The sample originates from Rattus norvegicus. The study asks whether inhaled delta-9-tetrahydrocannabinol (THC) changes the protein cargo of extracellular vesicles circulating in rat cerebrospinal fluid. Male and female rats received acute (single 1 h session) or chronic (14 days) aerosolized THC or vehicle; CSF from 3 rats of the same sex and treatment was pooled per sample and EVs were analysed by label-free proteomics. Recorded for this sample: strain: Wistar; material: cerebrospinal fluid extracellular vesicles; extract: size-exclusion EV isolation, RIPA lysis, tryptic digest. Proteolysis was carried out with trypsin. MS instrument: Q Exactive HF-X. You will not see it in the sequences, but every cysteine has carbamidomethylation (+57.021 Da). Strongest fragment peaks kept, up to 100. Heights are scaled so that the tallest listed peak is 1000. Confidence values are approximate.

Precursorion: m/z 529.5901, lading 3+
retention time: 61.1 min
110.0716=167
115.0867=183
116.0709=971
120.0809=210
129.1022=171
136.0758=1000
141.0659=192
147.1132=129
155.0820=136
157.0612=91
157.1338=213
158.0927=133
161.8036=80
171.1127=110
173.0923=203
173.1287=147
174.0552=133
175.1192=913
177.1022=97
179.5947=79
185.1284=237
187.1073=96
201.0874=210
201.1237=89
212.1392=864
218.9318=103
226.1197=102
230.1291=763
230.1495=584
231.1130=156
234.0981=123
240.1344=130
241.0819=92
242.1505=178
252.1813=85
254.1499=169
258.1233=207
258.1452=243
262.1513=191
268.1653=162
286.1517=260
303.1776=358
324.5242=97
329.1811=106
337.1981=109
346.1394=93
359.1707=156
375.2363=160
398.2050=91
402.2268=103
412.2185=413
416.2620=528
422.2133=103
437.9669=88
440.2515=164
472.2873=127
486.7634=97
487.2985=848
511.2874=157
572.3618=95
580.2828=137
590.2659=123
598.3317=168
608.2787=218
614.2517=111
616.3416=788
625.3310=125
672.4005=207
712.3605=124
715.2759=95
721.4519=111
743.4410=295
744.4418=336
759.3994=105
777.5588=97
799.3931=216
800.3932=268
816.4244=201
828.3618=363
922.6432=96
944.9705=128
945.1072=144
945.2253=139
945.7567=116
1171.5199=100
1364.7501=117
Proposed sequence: IGGHGGEYGE[Methyl]EALQR (probable)
Modified residues: methylation on E10
Fragment assignments: 110.0716 imm(H), 136.0758 imm(Y), 158.0927 y1-17, 171.1127 b2, 175.1192 y1, 286.1517 y2-17, 303.1776 y2, 416.2620 y3, 422.2133 b5, 487.2985 y4, 580.2828 a7, 590.2659 b7-18, 598.3317 y5-18, 608.2787 b7, 616.3416 y5, 759.3994 y6, 799.3931 y7-17, 816.4244 y7, 828.3618 b9